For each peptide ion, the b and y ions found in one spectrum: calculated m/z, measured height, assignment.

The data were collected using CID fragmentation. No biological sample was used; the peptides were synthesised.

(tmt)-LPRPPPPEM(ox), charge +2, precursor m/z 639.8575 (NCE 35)
343.254 59.0 = b1
392.149 2.0 = y3
395.760 1.0 = b5 2+
444.287 7.0 = b6 2+
489.201 5.0 = y4
492.813 7.0 = b7 2+
557.335 66.0 = b8 2+
586.254 10.0 = y5
596.408 18.0 = b3
683.307 17.0 = y6
693.461 1.0 = b4
790.514 1.0 = b5
839.408 1.0 = y7
936.461 100.0 = y8
1113.662 4.0 = b8

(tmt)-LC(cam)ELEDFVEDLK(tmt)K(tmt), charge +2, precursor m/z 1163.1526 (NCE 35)
343.254 3.0 = b1
376.276 6.0 = y1
503.285 7.0 = b2
632.328 21.0 = b3
668.916 12.0 = y7 2+
726.429 4.0 = y8 2+
733.534 14.0 = y2
745.412 15.0 = b4
846.618 95.0 = y3
847.492 32.0 = y10 2+
874.454 24.0 = b5
912.014 2.0 = y11 2+
961.645 33.0 = y4
975.518 17.0 = b12 2+
989.481 100.0 = b6
992.029 8.0 = y12 2+
1090.687 20.0 = y5
1136.550 16.0 = b7
1189.756 13.0 = y6
1235.618 17.0 = b8
1336.824 66.0 = y7
1364.661 16.0 = b9
1451.851 19.0 = y8
1479.688 62.0 = b10
1580.894 9.0 = y9
1592.771 5.0 = b11
1693.978 9.0 = y10
1823.020 3.0 = y11
1950.029 5.0 = b12
1983.051 5.0 = y12

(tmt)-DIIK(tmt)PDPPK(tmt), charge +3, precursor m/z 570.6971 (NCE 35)
345.197 13.0 = b1
376.276 100.0 = y1
458.281 11.0 = b2
464.815 32.0 = b4 2+
473.328 9.0 = y2
513.342 3.0 = b5 2+
683.447 9.0 = y8 2+

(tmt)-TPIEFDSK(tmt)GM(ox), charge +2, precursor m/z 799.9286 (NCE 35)
331.218 46.0 = b1
541.355 8.0 = b3
580.333 2.0 = y3
634.823 14.0 = y9 2+
667.365 54.0 = y4
670.397 25.0 = b4
688.895 33.0 = b8 2+
717.406 30.0 = b9 2+
782.392 10.0 = y5
817.466 7.0 = b5
929.460 19.0 = y6
932.493 100.0 = b6
1019.525 3.0 = b7
1058.503 9.0 = y7
1171.587 2.0 = y8
1268.639 66.0 = y9
1376.783 4.0 = b8

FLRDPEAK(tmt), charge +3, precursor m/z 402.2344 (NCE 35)
224.160 15.0 = y2 2+
261.160 6.0 = b2
266.648 6.0 = b4 2+
288.681 2.0 = y3 2+
315.174 5.0 = b5 2+
337.208 100.0 = y4 2+
376.276 46.0 = y1
379.695 75.0 = b6 2+
394.721 3.0 = y5 2+
415.214 22.0 = b7 2+
417.261 2.0 = b3
447.313 66.0 = y2
472.772 53.0 = y6 2+
529.314 10.0 = y7 2+
532.288 45.0 = b4
576.355 2.0 = y3
629.341 2.0 = b5
673.408 2.0 = y4
758.383 9.0 = b6

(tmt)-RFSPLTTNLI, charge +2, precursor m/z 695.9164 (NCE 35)
245.186 1.0 = y2
386.271 1.0 = b1
415.758 1.0 = b5 2+
466.282 3.0 = b6 2+
516.806 6.0 = b7 2+
533.340 1.0 = b2
573.827 100.0 = b8 2+
620.372 5.0 = b3
630.369 75.0 = b9 2+
674.408 5.0 = y6
771.461 3.0 = y7
830.509 6.0 = b5
931.556 5.0 = b6
1032.604 4.0 = b7
1146.647 9.0 = b8
1259.731 1.0 = b9

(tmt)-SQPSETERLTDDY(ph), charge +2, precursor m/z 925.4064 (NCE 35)
317.202 3.0 = b1
377.074 2.0 = y2
431.671 1.0 = y6 2+
445.261 16.0 = b2
492.101 1.0 = y3
542.314 1.0 = b3
572.793 16.0 = b8 2+
593.149 1.0 = y4
611.237 1.0 = y9 2+
629.346 11.0 = b4
654.753 1.0 = y10 2+
679.859 7.0 = b10 2+
706.233 4.0 = y5
737.373 78.0 = b11 2+
758.388 12.0 = b5
767.309 3.0 = y12 2+
794.886 100.0 = b12 2+
859.436 11.0 = b6
862.334 13.0 = y6
988.478 9.0 = b7
991.377 1.0 = y7
1092.425 7.0 = y8
1144.580 8.0 = b8
1257.664 3.0 = b9
1308.499 3.0 = y10
1405.552 14.0 = y11

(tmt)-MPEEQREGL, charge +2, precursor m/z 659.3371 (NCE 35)
361.211 46.0 = b1
458.263 1.0 = b2
474.267 2.0 = y4
479.235 3.0 = y8 2+
500.758 12.0 = b6 2+
565.279 13.0 = b7 2+
587.306 25.0 = b3
593.790 4.0 = b8 2+
602.326 94.0 = y5
716.349 49.0 = b4
731.368 18.0 = y6
844.407 13.0 = b5
860.411 2.0 = y7
957.464 100.0 = y8